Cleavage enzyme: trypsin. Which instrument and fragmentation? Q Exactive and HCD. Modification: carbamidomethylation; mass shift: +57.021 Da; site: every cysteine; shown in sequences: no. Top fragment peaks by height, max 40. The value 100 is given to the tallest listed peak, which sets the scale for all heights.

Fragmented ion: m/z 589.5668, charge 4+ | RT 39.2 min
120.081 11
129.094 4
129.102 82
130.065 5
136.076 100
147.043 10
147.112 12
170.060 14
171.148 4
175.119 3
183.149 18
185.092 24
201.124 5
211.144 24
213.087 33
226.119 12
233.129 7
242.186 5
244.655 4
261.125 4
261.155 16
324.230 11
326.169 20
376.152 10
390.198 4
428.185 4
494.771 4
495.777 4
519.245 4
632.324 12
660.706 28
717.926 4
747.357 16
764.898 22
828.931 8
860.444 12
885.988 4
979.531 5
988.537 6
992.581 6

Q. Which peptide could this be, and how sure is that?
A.
  YPDPLIKPNDTIKLDLEENK (99%)

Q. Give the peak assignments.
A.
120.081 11 unknown
129.094 4 unknown
129.102 82 y(1)-18
130.065 5 unknown
136.076 100 imm Y
147.043 10 unknown
147.112 12 y(1)
170.060 14 unknown
171.148 4 unknown
175.119 3 unknown
183.149 18 internal PL-28
185.092 24 internal PD-28
201.124 5 unknown
211.144 24 internal PL
213.087 33 internal PD
226.119 12 unknown
233.129 7 a(2)
242.186 5 internal IK
244.655 4 unknown
261.125 4 b(2)
261.155 16 y(2)
324.230 11 internal PLI
326.169 20 unknown
376.152 10 b(3)
390.198 4 y(3)
428.185 4 unknown
494.771 4 y(8)(2+)
495.777 4 unknown
519.245 4 y(4)
632.324 12 y(5)
660.706 28 y(17)(3+)
717.926 4 unknown
747.357 16 y(6)
764.898 22 y(13)(2+)
828.931 8 y(14)(2+)
860.444 12 y(7)
885.988 4 unknown
979.531 5 unknown
988.537 6 y(8)
992.581 6 unknown

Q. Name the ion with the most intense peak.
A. The signal at m/z 136.076 corresponds to imm Y, namely the immonium ion of tyrosine.

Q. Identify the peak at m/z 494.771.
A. m/z 494.771, ion y(8)(2+), the last 8 residues (KLDLEENK), charge 2+.

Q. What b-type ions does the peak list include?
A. b2 and b3.